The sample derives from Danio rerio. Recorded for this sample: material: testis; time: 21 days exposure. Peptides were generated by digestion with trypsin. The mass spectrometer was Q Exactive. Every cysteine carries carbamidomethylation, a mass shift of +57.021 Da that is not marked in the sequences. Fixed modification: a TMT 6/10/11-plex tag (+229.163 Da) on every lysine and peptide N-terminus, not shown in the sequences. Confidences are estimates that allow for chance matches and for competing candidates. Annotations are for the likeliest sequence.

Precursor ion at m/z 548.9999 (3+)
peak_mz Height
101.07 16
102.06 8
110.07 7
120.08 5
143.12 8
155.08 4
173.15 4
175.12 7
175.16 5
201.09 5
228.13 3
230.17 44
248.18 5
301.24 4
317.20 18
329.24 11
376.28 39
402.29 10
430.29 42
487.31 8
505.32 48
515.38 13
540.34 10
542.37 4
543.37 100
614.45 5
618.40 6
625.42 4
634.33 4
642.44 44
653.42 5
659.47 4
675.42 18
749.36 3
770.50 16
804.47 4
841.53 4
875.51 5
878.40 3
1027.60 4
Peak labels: y1 at 376.28, y2 at 505.32, y3 at 618.40, y4 at 675.42, y5 at 804.47, y6 at 875.51, b1 at 317.20, b2 at 430.29, b3 at 543.37, b4 at 642.44, b5 at 770.50, b6 at 841.53, b8 at 1027.60, y2-18 at 487.31, a2 at 402.29, a3 at 515.38, a4 at 614.45, int AE at 201.09, int VQ at 228.13, imm. Q at 101.07, imm. E at 102.06, cleaved tag at 230.17
Peptide call: SLLVQAEGIEK (99%)
Elemental formula: C68[13C]8H131N15[15N]2O22
Share of listed intensity explained: 83%
Bonds covered: 10 of 10
Measured neutral mass: 1643.978 Da
Order taken from the database: none